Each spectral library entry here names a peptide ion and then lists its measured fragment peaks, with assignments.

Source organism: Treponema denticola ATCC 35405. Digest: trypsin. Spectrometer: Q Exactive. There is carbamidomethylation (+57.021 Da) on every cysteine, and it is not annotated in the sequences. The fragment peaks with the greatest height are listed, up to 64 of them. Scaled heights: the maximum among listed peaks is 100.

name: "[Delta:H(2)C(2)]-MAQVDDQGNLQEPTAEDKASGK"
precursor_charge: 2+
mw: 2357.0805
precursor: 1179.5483
peaks:
  - [357.159, 100, "b3"]
  - [1003.506, 53, "y10"]
  - [229.100, 40, "b2"]
  - [490.299, 20, "y5"]
  - [130.068, 19, "a1"]
  - [201.105, 17, "a2"]
  - [605.325, 16, "y6"]
  - [362.203, 15, "y4"]
  - [456.228, 15, "b4"]
  - [291.166, 13, "y3"]
  - [329.164, 13, "a3"]
  - [642.310, 12, "PTAEDK internal"]
  - [1132.547, 11, "y11"]
  - [246.127, 10]
  - [571.254, 10, "b5"]
  - [1544.759, 9, "y15"]
  - [686.280, 9, "b6"]
  - [514.215, 9, "PTAED internal"]
  - [1243.583, 9, "y12-NH3"]
  - [805.404, 8, "y8"]
  - [1114.535, 8, "y11-H2O"]
  - [985.507, 8]
  - [713.346, 8]
  - [734.368, 8, "y7"]
  - [1098.490, 8, "b10"]
  - [428.232, 7, "a4"]
  - [1373.689, 7, "y13"]
  - [129.102, 7, "y1-H2O"]
  - [226.118, 7]
  - [871.360, 6, "b8"]
  - [399.188, 6, "EPTA internal"]
  - [1902.851, 6, "y18"]
  - [695.339, 6]
  - [204.134, 5, "y2"]
  - [643.262, 5]
  - [158.064, 5, "b1"]
  - [458.188, 5, "QVDD internal"]
  - [814.337, 5, "b7"]
  - [800.377, 5]
  - [200.139, 4, "KA internal"]
  - [1655.770, 4]
  - [343.161, 4, "QVD internal"]
  - [396.188, 4]
  - [1260.604, 4, "y12"]
  - [703.307, 4]
  - [853.365, 4]
  - [1029.517, 4]
  - [510.221, 3]
  - [228.134, 3, "QV internal"]
  - [331.144, 3]
  - [1787.869, 3]
  - [1242.606, 3, "y12-H2O"]
  - [1487.736, 3, "y14"]
  - [626.236, 3]
  - [875.410, 3]
  - [906.461, 3, "y9"]
  - [381.176, 3]
  - [440.168, 3]
  - [625.249, 3]
  - [147.113, 3, "y1"]
  - [857.400, 3]
  - [716.360, 3, "y7-H2O"]
  - [413.215, 3, "QGNL internal"]
  - [528.239, 3]
Assignment confidence: fairly confident

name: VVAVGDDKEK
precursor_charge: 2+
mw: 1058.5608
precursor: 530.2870
peaks:
  - [171.149, 100, "a2"]
  - [199.144, 59, "b2"]
  - [129.102, 53, "y1-H2O"]
  - [861.431, 44, "y8"]
  - [691.326, 39, "y6"]
  - [175.119, 31]
  - [270.181, 29, "b3"]
  - [285.156, 28]
  - [143.118, 25, "VA-CO internal"]
  - [209.104, 22]
  - [171.113, 19, "VA internal"]
  - [147.113, 18, "y1"]
  - [790.394, 18, "y7"]
  - [404.250, 17, "y3"]
  - [519.277, 16, "y4"]
  - [356.229, 13]
  - [715.327, 12]
  - [244.129, 12, "DK internal"]
  - [226.119, 12]
  - [130.086, 10, "y1-NH3"]
  - [545.220, 10]
  - [246.181, 8]
  - [258.145, 8, "y2-H2O"]
  - [356.172, 7]
  - [380.156, 7]
  - [240.134, 7]
  - [136.076, 7]
  - [417.245, 6]
  - [276.154, 6, "y2"]
  - [458.188, 6]
  - [527.209, 6]
  - [697.312, 6]
  - [398.165, 5]
  - [159.112, 5]
  - [513.249, 5]
  - [634.304, 5, "y5"]
  - [158.092, 5]
  - [416.177, 5, "GDDK internal"]
  - [199.181, 5]
  - [305.160, 5]
  - [186.123, 5]
  - [395.701, 5, "y7++"]
  - [644.288, 5]
  - [387.150, 4, "VGDD internal"]
  - [120.081, 4]
  - [843.422, 4, "y8-H2O"]
  - [586.277, 4]
  - [166.061, 4]
  - [290.146, 4]
  - [873.515, 4]
  - [384.225, 4]
  - [339.203, 4]
  - [442.220, 4]
  - [515.243, 4]
  - [360.225, 4]
  - [400.219, 4]
  - [225.160, 4]
  - [626.276, 4]
  - [192.077, 3]
  - [288.083, 3, "GDD internal"]
  - [931.456, 3]
  - [322.188, 3]
  - [237.136, 3]
  - [181.109, 3]
Assignment confidence: confident

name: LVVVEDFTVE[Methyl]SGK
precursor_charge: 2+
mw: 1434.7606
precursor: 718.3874
peaks:
  - [185.165, 100, "a2"]
  - [213.160, 97, "b2"]
  - [120.081, 84, "imm(F)"]
  - [129.102, 72, "y1-H2O"]
  - [136.076, 39]
  - [171.149, 33, "VV-CO internal"]
  - [147.113, 33, "y1"]
  - [434.224, 29, "y4"]
  - [291.166, 23, "y3"]
  - [159.091, 22]
  - [312.228, 22, "b3"]
  - [130.086, 22, "y1-NH3"]
  - [175.119, 20]
  - [199.144, 19, "VV internal"]
  - [1025.479, 18, "y9"]
  - [249.123, 16, "FT internal"]
  - [201.123, 16, "TV internal"]
  - [533.293, 16, "y5"]
  - [243.108, 15]
  - [634.342, 14, "y6"]
  - [416.215, 14, "y4-H2O"]
  - [230.077, 13]
  - [896.436, 12, "y8"]
  - [170.118, 12]
  - [1124.549, 12, "y10"]
  - [574.248, 12]
  - [457.174, 11]
  - [204.135, 11, "y2"]
  - [475.181, 11]
  - [781.405, 11, "y7"]
  - [130.065, 10]
  - [227.175, 10]
  - [483.258, 10]
  - [229.118, 9, "VE internal"]
  - [186.088, 9]
  - [240.133, 9]
  - [344.146, 9, "VED internal"]
  - [346.140, 9, "DFT-H2O internal"]
  - [130.097, 9]
  - [241.155, 9]
  - [1223.611, 9, "y11"]
  - [173.128, 8, "TV-CO internal"]
  - [228.133, 8]
  - [227.102, 8]
  - [183.113, 8, "TV-H2O internal"]
  - [169.097, 8]
  - [270.108, 8]
  - [215.138, 8]
  - [197.129, 8]
  - [141.102, 7]
  - [245.076, 7, "ED internal"]
  - [445.204, 7]
  - [640.341, 7]
  - [199.180, 7]
  - [258.145, 7]
  - [673.314, 7]
  - [187.108, 7, "y2-NH3"]
  - [129.066, 7]
  - [183.149, 7]
  - [364.150, 7, "DFT internal"]
  - [158.093, 7]
  - [143.118, 7]
  - [244.092, 6]
  - [235.108, 6]
Assignment confidence: fairly confident